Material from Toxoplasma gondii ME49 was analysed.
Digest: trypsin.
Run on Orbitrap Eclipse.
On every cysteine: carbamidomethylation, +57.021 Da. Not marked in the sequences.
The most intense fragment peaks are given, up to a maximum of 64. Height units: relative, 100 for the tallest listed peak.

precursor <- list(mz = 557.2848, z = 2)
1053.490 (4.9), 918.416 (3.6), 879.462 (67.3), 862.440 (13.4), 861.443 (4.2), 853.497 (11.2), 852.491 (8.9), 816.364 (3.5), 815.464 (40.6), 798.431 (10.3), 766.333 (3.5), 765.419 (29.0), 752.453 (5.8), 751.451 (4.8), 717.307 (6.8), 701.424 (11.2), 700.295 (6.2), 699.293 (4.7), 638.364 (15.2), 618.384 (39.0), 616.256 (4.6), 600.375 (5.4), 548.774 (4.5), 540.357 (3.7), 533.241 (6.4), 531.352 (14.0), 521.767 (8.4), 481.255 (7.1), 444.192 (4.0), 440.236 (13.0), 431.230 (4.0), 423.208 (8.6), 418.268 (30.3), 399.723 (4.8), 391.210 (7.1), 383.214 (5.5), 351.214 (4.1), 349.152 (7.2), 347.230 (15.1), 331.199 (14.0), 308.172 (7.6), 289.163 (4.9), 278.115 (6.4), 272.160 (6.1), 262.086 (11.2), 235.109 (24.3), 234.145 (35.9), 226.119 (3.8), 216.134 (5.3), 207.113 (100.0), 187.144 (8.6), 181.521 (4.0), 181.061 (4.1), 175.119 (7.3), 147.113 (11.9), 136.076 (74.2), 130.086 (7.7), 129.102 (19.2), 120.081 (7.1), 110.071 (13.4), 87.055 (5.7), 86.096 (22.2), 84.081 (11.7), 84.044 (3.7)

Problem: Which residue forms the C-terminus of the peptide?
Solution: Lysine, written K.

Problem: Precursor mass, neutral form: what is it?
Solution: It is 1112.555 Da, since (m/z − 1.00728) × 2 gives that value.

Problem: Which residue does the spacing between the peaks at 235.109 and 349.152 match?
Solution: The gap is 114.043, which matches asparagine (N), residue mass 114.043.

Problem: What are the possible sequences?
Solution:
#1 AYNM(ox)SIALSK (confident, 99%)

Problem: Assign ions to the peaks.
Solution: 207.113 (a2) | 136.076 (imm(Y)) | 879.462 (y8) | 815.464 (y8-CH4SO) | 618.384 (y6) | 234.145 (y2) | 418.268 (y4) | 765.419 (y7) | 235.109 (b2) | 86.096 (imm(L/I)) | 129.102 (y1-H2O) | 347.230 (y3) | 531.352 (y5) | 862.440 (y8-NH3) | 440.236 (y8++) | 147.113 (y1) | 84.081 (imm(K-NH3)) | 701.424 (y7-CH4SO) | 262.086 (internal NM(ox)) | 521.767 (y9++) | 130.086 (y1-NH3) | 349.152 (b3) | 278.115 (internal YN) | 272.160 (internal SIA) | 87.055 (imm(N)) | 383.214 (y7++) | 600.375 (y6-H2O) | 216.134 (y2-H2O) | 548.774 (prec-NH3++) | 351.214 (y7-CH4SO++) | 431.230 (y8-H2O++)

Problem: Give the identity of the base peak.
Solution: The peak at m/z 207.113 is assigned to a2, which represents the first 2 residues (AY), charge 1+, minus CO.

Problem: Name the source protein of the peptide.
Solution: Formin FRM1 (FRM1, S8F5G6), residues 4666 to 4675.

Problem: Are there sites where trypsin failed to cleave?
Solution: It has none.